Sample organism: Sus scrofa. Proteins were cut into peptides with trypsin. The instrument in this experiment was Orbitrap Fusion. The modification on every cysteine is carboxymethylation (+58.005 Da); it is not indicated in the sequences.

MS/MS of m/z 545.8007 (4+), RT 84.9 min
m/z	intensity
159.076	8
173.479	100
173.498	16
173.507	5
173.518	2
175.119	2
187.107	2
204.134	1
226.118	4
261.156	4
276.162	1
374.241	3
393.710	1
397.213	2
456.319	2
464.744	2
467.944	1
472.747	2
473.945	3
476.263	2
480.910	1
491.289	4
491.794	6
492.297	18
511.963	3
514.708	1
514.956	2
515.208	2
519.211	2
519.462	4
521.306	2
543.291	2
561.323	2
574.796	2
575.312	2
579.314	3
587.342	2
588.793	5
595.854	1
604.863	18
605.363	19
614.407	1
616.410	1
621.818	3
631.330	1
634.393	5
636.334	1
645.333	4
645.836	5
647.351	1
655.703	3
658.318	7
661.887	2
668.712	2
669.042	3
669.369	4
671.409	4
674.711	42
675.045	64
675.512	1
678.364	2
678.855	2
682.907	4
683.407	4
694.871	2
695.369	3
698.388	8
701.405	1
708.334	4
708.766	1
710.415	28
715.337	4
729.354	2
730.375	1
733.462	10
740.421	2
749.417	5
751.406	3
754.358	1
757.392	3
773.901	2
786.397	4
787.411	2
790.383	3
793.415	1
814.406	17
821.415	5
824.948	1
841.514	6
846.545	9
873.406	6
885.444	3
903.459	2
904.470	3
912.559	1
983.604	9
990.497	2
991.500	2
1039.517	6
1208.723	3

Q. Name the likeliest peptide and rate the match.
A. SAGSRIEDGVPQHLVLFLGGK
How sure: 99%

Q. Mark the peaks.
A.
204.134 → y2
261.156 → y3
374.241 → y4
521.306 → y5
634.393 → y6
733.462 → y7
846.545 → y8
983.604 → y9
1208.723 → y11
604.863 → y11 2+
682.907 → y13 2+
740.421 → y14 2+
655.703 → y18 3+
674.711 → y19 3+
698.388 → y20 3+
159.076 → b2
873.406 → b9
773.901 → b15 2+
187.107 → y2-NH3
476.263 → internal PQHL
605.363 → y11 2+ 13C
675.045 → y19 3+ 13C
683.407 → y13 2+ 13C

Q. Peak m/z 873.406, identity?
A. For m/z 873.406, the assignment is b9: the first 9 residues (SAGSRIEDG), charge 1+.

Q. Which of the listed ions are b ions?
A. b2, b9 and b15.

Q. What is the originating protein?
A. Collagen alpha-3(VI) chain (COL6A3, A0A8D0XST9), residues 1530 to 1550 (other genes whose proteins hold it: 96).